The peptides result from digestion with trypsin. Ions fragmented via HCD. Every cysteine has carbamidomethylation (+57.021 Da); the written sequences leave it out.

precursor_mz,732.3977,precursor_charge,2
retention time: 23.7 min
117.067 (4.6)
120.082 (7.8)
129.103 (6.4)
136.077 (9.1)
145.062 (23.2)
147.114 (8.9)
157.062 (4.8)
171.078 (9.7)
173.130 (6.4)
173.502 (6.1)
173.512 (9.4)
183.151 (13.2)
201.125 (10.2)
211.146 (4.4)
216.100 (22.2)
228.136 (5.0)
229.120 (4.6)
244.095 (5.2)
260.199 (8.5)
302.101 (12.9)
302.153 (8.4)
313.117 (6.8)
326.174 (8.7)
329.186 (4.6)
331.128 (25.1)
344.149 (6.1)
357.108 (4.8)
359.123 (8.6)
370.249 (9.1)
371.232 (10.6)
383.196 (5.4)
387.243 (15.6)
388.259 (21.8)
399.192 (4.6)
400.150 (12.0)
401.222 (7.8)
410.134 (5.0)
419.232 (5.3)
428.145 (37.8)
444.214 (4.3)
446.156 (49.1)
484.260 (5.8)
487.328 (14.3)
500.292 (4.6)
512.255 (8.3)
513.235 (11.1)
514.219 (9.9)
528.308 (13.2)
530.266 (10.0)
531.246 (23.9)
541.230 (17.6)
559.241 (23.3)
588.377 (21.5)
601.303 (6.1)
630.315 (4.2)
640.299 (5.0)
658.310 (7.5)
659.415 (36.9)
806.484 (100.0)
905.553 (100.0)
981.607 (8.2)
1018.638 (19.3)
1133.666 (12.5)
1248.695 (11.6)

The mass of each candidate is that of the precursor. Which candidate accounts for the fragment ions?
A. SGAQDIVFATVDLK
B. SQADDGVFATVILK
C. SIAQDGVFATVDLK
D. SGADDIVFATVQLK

(D)

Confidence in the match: 99%
Assigned peaks: 147.114 y1, 260.199 y2, 388.259 y3, 487.328 y4, 588.377 y5, 659.415 y6, 806.484 y7, 905.553 y8, 1018.638 y9, 1133.666 y10, 1248.695 y11, 145.062 b2, 216.100 b3, 331.128 b4, 446.156 b5, 559.241 b6, 658.310 b7, 129.103 y1-H2O, 370.249 y3-H2O, 371.232 y3-NH3, 313.117 b4-H2O, 428.145 b5-H2O, 541.230 b6-H2O, 640.299 b7-H2O, 117.067 a2, 531.246 a6, 630.315 a7, 173.130 TV-CO internal, 201.125 TV internal, 228.136 VQ internal, 229.120 DI internal, 244.095 GAD internal, 302.101 ADD internal, 329.186 TVQ internal, 344.149 DDI internal, 359.123 GADD internal, 419.232 VFAT internal, 120.082 immonium F